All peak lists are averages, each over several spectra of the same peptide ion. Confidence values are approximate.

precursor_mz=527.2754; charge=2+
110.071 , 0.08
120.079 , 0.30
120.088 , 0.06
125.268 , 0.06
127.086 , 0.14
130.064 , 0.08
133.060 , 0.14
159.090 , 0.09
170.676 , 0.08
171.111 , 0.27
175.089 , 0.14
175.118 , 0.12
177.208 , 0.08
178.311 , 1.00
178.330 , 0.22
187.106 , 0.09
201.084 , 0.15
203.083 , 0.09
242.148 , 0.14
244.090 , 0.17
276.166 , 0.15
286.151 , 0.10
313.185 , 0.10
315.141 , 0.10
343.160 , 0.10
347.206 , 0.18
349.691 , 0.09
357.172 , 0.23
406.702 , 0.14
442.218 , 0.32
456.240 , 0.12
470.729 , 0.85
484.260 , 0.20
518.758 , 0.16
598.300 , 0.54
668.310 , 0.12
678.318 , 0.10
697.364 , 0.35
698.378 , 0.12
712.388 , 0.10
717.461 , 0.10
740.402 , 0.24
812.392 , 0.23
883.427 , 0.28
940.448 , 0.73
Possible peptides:
- IGADVNHATR (0.99)
Formula: C43H72N16O15 | Bond coverage: 9 of 9 | Source protein: Glycine--tRNA ligase beta subunit (glyS, P00961) | Position in protein: 379-388 | Organism: Escherichia coli | Order taken from the database: none
Peak identities:
ion	m/z
imm H	110.071
b_2	171.111
y_1	175.118
b_3	242.148
int GAD	244.090
y_2	276.166
int GADV	343.160
y_3	347.206
b_4	357.172
y_7^2+	406.702
y_8^2+	442.218
b_5	456.240
y_9^2+	470.729
y_4	484.260
precursor-17^2+	518.758
y_5	598.300
y_6	697.364
y_6 isotope	698.378
y_7	812.392
y_8	883.427
y_9	940.448

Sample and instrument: The biological material was derived from Escherichia coli. Fragmentation type: HCD.